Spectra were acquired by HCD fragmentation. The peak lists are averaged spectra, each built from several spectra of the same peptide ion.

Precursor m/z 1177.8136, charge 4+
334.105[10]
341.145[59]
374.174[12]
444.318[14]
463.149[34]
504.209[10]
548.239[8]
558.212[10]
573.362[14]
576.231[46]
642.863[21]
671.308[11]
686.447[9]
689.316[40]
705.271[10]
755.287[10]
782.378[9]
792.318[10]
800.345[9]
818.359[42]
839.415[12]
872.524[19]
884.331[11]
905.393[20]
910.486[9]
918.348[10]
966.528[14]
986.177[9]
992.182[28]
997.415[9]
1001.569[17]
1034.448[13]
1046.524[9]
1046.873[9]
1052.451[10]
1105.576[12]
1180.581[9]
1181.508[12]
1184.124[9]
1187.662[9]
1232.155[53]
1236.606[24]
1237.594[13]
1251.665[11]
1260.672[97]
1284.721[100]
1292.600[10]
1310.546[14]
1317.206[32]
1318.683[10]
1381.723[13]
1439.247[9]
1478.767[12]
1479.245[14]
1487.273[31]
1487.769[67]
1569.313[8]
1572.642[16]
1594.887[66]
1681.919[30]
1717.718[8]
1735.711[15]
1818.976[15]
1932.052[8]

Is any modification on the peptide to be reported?
The answer is no.

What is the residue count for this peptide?
Length: 41 residues.

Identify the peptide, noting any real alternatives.
SDMELLESFEEFDYPNEIGPGVYDIHSPNVPSVEWIEALLK, probability 99%

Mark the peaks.
334.11 -> b3+, 341.15 -> internal PNE, 374.17 -> internal MEL, 444.32 -> y4+, 463.15 -> b4+, 504.21 -> internal YPNE, 548.24 -> a5+, 573.36 -> y5+, 576.23 -> b5+, 642.86 -> y11++, 671.31 -> b6-H2O+, 686.45 -> y6+, 689.32 -> b6+, 800.35 -> b7-H2O+, 818.36 -> b7+, 872.52 -> y7+, 905.39 -> b8+, 966.53 -> y17++, 1001.57 -> y8+, 1034.45 -> b9-H2O+, 1052.45 -> b9+, 1105.58 -> y19++, 1181.51 -> b10+, 1187.66 -> y10+, 1232.16 -> y22++, 1251.67 -> y23-H2O++, 1260.67 -> y23++, 1284.72 -> y11+, 1310.55 -> b11+, 1317.21 -> y24++, 1381.72 -> y25++, 1478.77 -> y27-NH3++, 1479.25 -> y27-NH3++ 13C, 1487.27 -> y27++, 1487.77 -> y27++ 13C, 1572.64 -> b13+, 1594.89 -> y14+, 1681.92 -> y15+, 1735.71 -> b14+, 1818.98 -> y16+, 1932.05 -> y17+

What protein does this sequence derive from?
5-methyltetrahydropteroyltriglutamate--homocysteine methyltransferase (metE, P25665), residues 669 to 709.

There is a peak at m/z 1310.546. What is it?
The signal at m/z 1310.546 corresponds to b11+, namely the first 11 residues (SDMELLESFEE), charge 1+.